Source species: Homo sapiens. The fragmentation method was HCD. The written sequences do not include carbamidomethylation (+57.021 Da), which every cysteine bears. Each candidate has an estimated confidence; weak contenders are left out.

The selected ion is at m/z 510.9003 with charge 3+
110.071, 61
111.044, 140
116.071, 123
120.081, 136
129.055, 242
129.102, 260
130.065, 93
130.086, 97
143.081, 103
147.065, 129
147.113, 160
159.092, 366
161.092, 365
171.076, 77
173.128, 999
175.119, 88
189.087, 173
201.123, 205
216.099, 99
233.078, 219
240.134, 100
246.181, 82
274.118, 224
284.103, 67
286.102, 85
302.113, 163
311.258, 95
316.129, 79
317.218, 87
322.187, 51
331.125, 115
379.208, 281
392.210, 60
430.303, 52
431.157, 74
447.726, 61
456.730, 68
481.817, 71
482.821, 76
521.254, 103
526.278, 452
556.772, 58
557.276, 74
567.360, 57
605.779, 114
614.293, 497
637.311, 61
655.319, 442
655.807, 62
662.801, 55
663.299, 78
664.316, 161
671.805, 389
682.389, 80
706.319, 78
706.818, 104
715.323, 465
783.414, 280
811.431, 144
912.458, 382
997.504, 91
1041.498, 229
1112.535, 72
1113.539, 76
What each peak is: 175.119 = y1; 322.187 = y2; 379.208 = y3; 526.278 = y4; 655.319 = y5; 783.414 = y6; 392.210 = y6++; 912.458 = y7; 456.730 = y7++; 1041.498 = y8; 521.254 = y8++; 614.293 = y9++; 671.805 = y10++; 715.323 = y11++; 189.087 = b2; 637.311 = y5-H2O; 447.726 = y7-H2O++; 605.779 = y9-NH3++; 662.801 = y10-H2O++; 706.319 = y11-H2O++; 171.076 = b2-H2O; 286.102 = b3-H2O; 161.092 = a2; 274.118 = internal-DW-CO; 302.113 = internal-DW; 316.129 = internal-WE; 431.157 = internal-DWE; 120.081 = immonium F; 159.092 = immonium W; 663.299 = y10-H2O++ isotope; 706.818 = y11-H2O++ isotope
Best match: TSDWEEKEFGFR - near certain
Mods: none | Calculated mass: 1529.6787 Da | Precursor mass error: +0.3 ppm | Share of listed intensity explained: 57% | Backbone bonds with an ion: 11 of 11 | Organism: Homo sapiens | Neutral mass: 1529.679 Da | Order not shown by the fragments: none